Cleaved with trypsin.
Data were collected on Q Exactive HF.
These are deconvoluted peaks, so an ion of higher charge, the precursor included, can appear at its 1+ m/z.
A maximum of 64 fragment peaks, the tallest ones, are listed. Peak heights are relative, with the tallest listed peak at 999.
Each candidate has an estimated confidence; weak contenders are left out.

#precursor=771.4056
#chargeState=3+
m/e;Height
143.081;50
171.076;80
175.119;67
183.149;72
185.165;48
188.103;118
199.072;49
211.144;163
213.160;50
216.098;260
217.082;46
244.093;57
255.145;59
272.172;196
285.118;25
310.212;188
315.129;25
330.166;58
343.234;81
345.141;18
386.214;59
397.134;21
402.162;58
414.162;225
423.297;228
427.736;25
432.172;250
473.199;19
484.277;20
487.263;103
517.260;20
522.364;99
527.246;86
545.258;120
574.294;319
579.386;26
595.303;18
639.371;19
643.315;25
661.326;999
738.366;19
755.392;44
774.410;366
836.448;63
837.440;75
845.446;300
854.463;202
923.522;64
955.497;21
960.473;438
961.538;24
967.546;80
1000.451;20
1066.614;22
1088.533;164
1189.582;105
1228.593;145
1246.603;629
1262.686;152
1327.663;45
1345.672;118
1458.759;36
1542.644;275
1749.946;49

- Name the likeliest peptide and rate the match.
  NTSEIPLVLVGTQDAISSTNPR
Confidence: 0.99

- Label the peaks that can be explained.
  175.119 -> y1, 183.149 -> int. IP-CO, 185.165 -> int. LV-CO, 188.103 -> a2, 199.072 -> b2-NH3, 211.144 -> int. IP, 213.160 -> int. LV, 216.098 -> b2, 217.082 -> int. SE, 244.093 -> int. QD, 255.145 -> y2-NH3, 272.172 -> y2, 285.118 -> b3-H2O, 310.212 -> int. PLV, 315.129 -> int. QDA, 330.166 -> int. SEI, 345.141 -> int. TQD, 386.214 -> y3, 402.162 -> int. GTQD, 414.162 -> b4-H2O, 423.297 -> int. IPLV, 432.172 -> b4, 487.263 -> y4, 517.260 -> a5, 522.364 -> int. PLVLV, 527.246 -> b5-H2O, 545.258 -> b5, 574.294 -> y5, 579.386 -> int. PLVLVG, 643.315 -> y6-H2O, 661.326 -> y6, 738.366 -> b7-NH3, 755.392 -> b7, 774.410 -> y7, 836.448 -> b8-H2O, 837.440 -> b8-NH3, 845.446 -> y8, 854.463 -> b8, 960.473 -> y9, 967.546 -> b9, 1066.614 -> b10, 1088.533 -> y10, 1189.582 -> y11, 1228.593 -> y12-H2O, 1246.603 -> y12, 1327.663 -> y13-H2O, 1345.672 -> y13, 1458.759 -> y14, 1749.946 -> y17-H2O

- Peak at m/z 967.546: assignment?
  Peak at m/z 967.546, assigned b9: the first 9 residues (NTSEIPLVL), charge 1+.